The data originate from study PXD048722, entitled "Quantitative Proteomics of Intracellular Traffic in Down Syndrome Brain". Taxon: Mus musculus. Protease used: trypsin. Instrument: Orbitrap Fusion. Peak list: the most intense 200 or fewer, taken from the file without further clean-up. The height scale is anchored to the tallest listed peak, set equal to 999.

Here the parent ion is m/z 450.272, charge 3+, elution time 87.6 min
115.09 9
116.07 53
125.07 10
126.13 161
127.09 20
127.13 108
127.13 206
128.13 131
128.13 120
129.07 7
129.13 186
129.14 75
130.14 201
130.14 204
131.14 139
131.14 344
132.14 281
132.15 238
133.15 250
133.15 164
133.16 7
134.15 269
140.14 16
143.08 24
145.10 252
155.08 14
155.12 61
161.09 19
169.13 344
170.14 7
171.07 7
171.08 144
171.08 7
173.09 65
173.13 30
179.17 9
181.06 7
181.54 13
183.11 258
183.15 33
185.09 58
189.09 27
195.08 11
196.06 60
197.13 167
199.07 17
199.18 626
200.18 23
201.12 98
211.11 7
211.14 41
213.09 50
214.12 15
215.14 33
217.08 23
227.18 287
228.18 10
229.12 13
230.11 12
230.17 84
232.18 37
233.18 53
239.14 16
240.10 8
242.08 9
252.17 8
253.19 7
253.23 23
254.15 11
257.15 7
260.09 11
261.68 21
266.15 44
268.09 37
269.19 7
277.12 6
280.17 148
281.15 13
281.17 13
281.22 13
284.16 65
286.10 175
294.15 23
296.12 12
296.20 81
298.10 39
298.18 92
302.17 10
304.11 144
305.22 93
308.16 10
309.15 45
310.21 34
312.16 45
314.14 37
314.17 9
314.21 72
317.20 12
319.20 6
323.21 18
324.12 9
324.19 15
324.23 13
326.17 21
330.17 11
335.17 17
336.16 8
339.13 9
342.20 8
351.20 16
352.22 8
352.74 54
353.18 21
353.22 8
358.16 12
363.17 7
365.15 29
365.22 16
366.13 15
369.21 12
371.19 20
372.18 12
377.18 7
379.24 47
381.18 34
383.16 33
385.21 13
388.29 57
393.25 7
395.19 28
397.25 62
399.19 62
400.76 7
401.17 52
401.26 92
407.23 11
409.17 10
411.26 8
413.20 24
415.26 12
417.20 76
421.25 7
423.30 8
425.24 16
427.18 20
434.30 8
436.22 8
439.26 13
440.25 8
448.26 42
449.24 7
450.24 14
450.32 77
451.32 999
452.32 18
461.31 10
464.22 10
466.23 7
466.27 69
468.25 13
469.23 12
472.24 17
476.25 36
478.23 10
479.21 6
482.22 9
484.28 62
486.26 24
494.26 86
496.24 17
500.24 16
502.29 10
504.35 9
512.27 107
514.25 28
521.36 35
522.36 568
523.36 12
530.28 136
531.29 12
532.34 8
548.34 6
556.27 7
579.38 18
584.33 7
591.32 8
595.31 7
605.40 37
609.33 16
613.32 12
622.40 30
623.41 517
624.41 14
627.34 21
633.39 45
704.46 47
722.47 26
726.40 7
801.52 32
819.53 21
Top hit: LLSTDPVTAK[TMTpro]
ID confidence: confident, 99%
Not ruled out: -
Modified residues: a TMTpro tag on K10 | Monoisotopic mass: 1347.7934 Da | Organism: Mus musculus
Assignments: 522.36 -> y(2), 261.68 -> y(2)^2+, 623.41 -> y(3), 722.47 -> y(4), 819.53 -> y(5), 227.18 -> b(2), 314.21 -> b(3), 415.26 -> b(4), 530.28 -> b(5), 627.34 -> b(6), 726.40 -> b(7), 434.30 -> y(1)-17, 504.35 -> y(2)-18, 605.40 -> y(3)-18, 704.46 -> y(4)-18, 352.74 -> y(4)-18^2+, 801.52 -> y(5)-18, 401.26 -> y(5)-18^2+, 296.20 -> b(3)-18, 397.25 -> b(4)-18, 512.27 -> b(5)-18, 609.33 -> b(6)-18, 199.18 -> a(2), 502.29 -> a(5), 280.17 -> int PVT-18, 284.16 -> int LST-18, 286.10 -> int STD-18, 296.12 -> int TDP-18, 298.18 -> int PVT, 302.17 -> int LST, 304.11 -> int STD, 312.16 -> int DPV, 314.14 -> int TDP, 369.21 -> int PVTA, 401.17 -> int STDP, 413.20 -> int TDPV, 417.20 -> int LSTD, 305.22 -> cleaved tag, 126.13 -> reporter, 127.13 -> reporter, 127.13 -> reporter, 128.13 -> reporter, 128.13 -> reporter, 129.13 -> reporter, 129.14 -> reporter, 130.14 -> reporter, 130.14 -> reporter, 131.14 -> reporter, 131.14 -> reporter, 132.14 -> reporter, 132.15 -> reporter, 133.15 -> reporter, 133.15 -> reporter, 133.16 -> reporter, 134.15 -> reporter, 200.18 -> a(2) isotope, 228.18 -> b(2) isotope, 281.17 -> int PVT-18 isotope, 523.36 -> y(2) isotope, 531.29 -> b(5) isotope, 624.41 -> y(3) isotope